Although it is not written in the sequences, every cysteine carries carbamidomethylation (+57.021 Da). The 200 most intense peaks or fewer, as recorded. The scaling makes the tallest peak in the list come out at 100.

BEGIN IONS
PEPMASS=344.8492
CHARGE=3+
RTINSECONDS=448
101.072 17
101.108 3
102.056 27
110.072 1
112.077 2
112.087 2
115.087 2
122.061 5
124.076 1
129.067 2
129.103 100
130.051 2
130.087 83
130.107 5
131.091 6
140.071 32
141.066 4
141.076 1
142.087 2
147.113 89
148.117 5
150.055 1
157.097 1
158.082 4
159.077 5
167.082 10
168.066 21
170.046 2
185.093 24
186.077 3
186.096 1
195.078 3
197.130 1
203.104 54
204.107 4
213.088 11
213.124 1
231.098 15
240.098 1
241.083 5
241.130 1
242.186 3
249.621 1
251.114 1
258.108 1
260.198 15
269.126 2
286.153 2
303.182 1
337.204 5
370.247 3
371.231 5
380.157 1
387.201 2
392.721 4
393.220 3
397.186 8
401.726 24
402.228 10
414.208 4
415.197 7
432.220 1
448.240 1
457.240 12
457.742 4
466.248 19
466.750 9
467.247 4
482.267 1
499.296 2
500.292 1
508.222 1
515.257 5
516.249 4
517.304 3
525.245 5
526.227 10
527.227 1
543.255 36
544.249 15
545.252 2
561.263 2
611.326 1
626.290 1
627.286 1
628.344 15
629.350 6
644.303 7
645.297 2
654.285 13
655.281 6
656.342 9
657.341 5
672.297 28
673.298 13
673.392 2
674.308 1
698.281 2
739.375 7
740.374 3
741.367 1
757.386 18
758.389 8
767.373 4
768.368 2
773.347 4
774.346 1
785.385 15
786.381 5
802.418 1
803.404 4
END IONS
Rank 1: TEEREQIK
Confidence in the match: 99%
Mods: none
Molecular formula: C42H73N13O17
Monoisotopic mass: 1031.5247 Da
Mass error: +1.0 ppm
Backbone bonds with an ion: 6 of 7
Peak annotations: 101.072: immonium Q, 101.108: immonium K, 102.056: immonium E, 112.087: immonium R-NH3, 129.103: y1-H2O, 130.087: y1-NH3, 130.107: y1-H2O M+1, 131.091: y1-NH3 M+1, 147.113: y1, 148.117: y1 M+1, 203.104: a2, 204.107: a2 M+1, 213.088: b2-H2O, 231.098: b2, 242.186: y2-H2O, 249.621: b4-H2O²⁺, 260.198: y2, 337.204: y5²⁺, 370.247: y3-H2O, 371.231: y3-NH3, 392.721: y6-H2O²⁺, 393.220: y6-H2O²⁺ M+1, 397.186: int(EER-H2O), 401.726: y6²⁺, 402.228: y6²⁺ M+1, 414.208: int(REQ), 415.197: int(EER), 457.240: y7-H2O²⁺, 457.742: y7-H2O²⁺ M+1, 466.248: y7²⁺, 466.750: y7²⁺ M+1, 467.247: y7²⁺ M+2, 516.249: b4, 517.304: y4, 543.255: int(EREQ), 773.347: b6, 774.346: b6 M+1

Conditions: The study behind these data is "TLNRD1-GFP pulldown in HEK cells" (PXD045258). The sample was sourced from Homo sapiens. Experimental condition: strain: HEK293T; material: cell lysate; genotype: transient expression of GFP-TLNRD1; treatment: GFP-TLNRD1 bait; medium: DMEM with 10% fetal bovine serum; extract: GFP-Trap pulldown. The protein sample was treated with trypsin for digestion. Spectra from Orbitrap Fusion Lumos, fragmentation method HCD.